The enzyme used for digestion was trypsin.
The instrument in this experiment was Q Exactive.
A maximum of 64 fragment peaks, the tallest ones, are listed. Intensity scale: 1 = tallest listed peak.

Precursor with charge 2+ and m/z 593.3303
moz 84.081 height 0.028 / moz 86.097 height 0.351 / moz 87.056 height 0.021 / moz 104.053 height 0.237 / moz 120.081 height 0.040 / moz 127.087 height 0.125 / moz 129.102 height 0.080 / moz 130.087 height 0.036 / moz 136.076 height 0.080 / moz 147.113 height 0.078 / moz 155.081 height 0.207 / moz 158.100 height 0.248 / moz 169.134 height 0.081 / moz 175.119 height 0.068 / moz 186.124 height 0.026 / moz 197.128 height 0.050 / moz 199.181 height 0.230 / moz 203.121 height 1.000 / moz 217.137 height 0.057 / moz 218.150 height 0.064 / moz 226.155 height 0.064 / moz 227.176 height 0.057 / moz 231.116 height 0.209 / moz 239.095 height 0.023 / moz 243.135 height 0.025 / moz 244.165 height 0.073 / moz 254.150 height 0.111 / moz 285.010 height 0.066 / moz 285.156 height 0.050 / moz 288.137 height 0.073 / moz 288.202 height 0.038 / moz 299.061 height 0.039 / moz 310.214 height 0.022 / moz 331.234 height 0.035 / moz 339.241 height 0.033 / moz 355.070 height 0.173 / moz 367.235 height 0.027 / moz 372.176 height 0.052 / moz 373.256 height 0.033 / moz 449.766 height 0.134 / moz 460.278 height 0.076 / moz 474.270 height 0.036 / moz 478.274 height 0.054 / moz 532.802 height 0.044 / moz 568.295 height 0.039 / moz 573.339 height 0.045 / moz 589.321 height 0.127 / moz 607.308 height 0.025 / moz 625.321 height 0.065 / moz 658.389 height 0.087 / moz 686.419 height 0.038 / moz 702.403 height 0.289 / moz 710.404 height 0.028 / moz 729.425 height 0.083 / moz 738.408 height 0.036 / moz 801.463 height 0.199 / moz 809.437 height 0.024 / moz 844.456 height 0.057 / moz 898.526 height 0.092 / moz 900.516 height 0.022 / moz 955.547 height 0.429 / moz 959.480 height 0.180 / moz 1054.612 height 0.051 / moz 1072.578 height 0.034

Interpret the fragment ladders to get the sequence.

The 2+ precursor at m/z 593.3303 corresponds to a neutral mass of 1184.646 Da.

From the C-terminus, the y series, with water plus one proton (19.018) as its origin:
y1 147.113: +128.095 = K
y2 218.150: +71.037 = A
y3 331.234: +113.084 = L/I
y4 460.278: +129.044 = E
y5 589.321: +129.043 = E
y6 702.403: +113.082 = L/I
y8 898.526: +196.123 = a gap consistent with P + V
y9 955.547: +57.021 = G
y10 1054.612: +99.065 = V
Difference between MH+ and the last y ion: 131.04 = M

For the b series, read from the N-terminus and start from a proton (1.007):
b2 231.116: +230.109 = a gap consistent with E + T, or M + V
b3 288.137: +57.021 = G

The steps fix MVG[196.123 Da]LEELAK, where a mass stands for residues that they leave open. L is written for L/I.

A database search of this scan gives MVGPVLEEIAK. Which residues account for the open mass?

The gap of 196.123 is PV, calculated 196.121.
Total: 1184.647 Da calculated, 1184.646 Da from the precursor.

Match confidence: almost certain, 99%
Interpreted peaks: y1 at 147.113, y2 at 218.150, y3 at 331.234, y4 at 460.278, y5 at 589.321, y6 at 702.403, y8 at 898.526, y8^2 at 449.766, y9 at 955.547, y9^2 at 478.274, y10 at 1054.612, b2 at 231.116, b3 at 288.137, y1-H2O at 129.102, y1-NH3 at 130.087, a2 at 203.121, internal GP-CO at 127.087, internal GP at 155.081, internal PV-CO at 169.134, internal PV at 197.128, internal LE at 243.135, internal VGP at 254.150, internal PVL at 310.214, internal GPVL at 367.235, internal LEE at 372.176, internal PVLEE at 568.295, immonium K-NH3 at 84.081, immonium L/I at 86.097, immonium M at 104.053